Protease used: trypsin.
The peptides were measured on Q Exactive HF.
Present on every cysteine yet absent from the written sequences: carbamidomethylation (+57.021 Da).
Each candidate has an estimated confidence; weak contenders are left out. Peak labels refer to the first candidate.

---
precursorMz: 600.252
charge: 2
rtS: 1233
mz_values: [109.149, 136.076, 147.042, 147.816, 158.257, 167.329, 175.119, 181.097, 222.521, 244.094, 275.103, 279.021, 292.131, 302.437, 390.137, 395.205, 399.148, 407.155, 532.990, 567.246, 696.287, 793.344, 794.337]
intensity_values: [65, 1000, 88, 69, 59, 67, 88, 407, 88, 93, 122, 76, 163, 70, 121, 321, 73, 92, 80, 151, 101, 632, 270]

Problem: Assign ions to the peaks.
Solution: 175.119 (y1 +R), 395.205 (y3 +YG), 567.246 (y5 +GD), 696.287 (y6 +E), 793.344 (y7 +P), 292.131 (b2 +YQ), 407.155 (b3 +D), 275.103 (b2-NH3), 390.137 (b3-NH3), 399.148 (int. DPEG), 136.076 (immonium Y)

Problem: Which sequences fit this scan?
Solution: {"YQDPEGDYGR": "near certain, 99%"}